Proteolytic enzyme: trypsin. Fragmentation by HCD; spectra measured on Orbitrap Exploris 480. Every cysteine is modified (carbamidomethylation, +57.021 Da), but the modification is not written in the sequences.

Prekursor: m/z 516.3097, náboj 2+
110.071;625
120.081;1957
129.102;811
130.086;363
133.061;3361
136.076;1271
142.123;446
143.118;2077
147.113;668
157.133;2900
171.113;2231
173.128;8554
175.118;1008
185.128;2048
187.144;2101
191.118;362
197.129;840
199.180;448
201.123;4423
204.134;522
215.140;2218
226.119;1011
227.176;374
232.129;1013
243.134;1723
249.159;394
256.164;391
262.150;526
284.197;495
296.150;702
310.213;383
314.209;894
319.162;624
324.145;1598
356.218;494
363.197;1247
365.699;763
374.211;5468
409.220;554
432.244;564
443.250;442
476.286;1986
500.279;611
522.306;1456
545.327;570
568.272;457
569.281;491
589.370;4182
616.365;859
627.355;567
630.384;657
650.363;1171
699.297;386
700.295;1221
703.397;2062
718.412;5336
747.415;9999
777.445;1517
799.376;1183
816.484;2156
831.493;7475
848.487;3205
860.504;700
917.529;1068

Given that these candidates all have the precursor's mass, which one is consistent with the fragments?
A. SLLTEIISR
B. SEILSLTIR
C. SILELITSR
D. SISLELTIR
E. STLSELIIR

SILELITSR, choice C. Matching b and y ions: 6 for A, 3 for B, 10 for C, 3 for D and 1 for E.

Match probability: 99%
What each peak is: 173.13 a2 | 175.12 y1 | 201.12 b2 | 262.15 y2 | 314.21 b3 | 356.22 internal ILE | 363.20 y3 | 443.25 b4 | 476.29 y4 | 589.37 y5 | 718.41 y6 | 831.49 y7